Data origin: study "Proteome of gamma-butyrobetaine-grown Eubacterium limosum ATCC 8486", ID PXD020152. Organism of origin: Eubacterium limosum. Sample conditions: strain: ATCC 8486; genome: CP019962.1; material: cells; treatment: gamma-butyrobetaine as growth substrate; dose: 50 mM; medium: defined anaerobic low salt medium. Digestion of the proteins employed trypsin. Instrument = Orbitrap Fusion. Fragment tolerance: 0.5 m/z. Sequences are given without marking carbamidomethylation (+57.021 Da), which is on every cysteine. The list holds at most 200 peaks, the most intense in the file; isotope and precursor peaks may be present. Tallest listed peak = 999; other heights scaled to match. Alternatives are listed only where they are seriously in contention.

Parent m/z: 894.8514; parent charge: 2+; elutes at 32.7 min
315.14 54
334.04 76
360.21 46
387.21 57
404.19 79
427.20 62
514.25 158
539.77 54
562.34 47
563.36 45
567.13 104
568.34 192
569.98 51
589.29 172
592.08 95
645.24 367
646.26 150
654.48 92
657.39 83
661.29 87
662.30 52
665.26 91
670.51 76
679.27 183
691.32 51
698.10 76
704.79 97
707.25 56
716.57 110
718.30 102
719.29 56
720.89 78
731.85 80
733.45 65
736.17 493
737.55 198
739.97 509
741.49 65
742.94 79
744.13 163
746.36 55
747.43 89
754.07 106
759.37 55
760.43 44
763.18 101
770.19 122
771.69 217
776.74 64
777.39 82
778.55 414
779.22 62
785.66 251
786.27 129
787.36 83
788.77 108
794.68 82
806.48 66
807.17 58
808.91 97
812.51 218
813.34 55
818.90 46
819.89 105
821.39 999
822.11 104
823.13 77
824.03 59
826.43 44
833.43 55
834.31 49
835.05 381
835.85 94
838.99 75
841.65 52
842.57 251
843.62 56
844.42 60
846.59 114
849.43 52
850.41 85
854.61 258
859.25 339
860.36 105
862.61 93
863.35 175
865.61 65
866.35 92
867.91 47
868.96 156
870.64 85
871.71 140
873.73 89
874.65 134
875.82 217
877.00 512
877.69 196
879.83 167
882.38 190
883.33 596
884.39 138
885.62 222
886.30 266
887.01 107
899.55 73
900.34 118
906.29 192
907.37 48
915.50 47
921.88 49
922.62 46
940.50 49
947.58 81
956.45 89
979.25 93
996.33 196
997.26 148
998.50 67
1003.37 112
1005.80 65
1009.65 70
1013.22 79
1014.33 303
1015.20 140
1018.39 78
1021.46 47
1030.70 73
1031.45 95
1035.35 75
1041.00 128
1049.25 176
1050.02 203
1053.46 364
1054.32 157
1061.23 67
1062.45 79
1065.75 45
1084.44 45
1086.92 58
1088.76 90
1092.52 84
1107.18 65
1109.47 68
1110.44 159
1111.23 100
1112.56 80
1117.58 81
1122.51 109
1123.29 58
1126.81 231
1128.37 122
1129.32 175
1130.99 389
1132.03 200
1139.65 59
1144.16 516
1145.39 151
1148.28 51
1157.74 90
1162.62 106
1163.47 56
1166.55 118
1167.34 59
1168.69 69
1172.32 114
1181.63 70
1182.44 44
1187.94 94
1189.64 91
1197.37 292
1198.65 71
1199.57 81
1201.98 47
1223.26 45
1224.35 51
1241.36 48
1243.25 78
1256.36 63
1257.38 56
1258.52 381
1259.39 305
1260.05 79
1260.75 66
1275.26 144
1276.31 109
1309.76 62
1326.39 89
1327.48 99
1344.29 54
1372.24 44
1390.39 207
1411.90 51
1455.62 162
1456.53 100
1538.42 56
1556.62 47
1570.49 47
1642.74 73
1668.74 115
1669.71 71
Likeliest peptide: AVDLDM(+15.99)GGMFGSEEDAE
Probability correct: 90%
Other contenders: AVDLDMGGM(+15.99)FGSEEDAE [10%]
Same sequence; the site is what is uncertain.
PTMs: oxidation on M6
Calculated mass: 1787.6866 Da
Bond coverage: 12 of 16
Source protein: UPF0342 protein B2M23_07760 (B2M23_07760, A0AAC9QTI2)
Residues whose order the peaks leave open: A1-L4, A16-E17
Marked peaks for the first candidate: 334.04 y3+, 592.08 y5+, 679.27 y6+, 736.17 y7+, 883.33 y8+, 1014.33 y9+, 1128.37 y11+, 1275.26 y12+, 1390.39 y13+, 514.25 b5+, 661.29 b6+, 718.30 b7+, 906.29 b9+, 1053.46 b10+, 1110.44 b11+, 1197.37 b12+, 1326.39 b13+, 1455.62 b14+, 1570.49 b15+, 996.33 y9-H2O+, 1035.35 b10-H2O+, 719.29 b7+ isotope, 884.39 y8+ isotope, 907.37 b9+ isotope, 997.26 y9-H2O+ isotope, 1015.20 y9+ isotope, 1054.32 b10+ isotope, 1276.31 y12+ isotope, 1456.53 b14+ isotope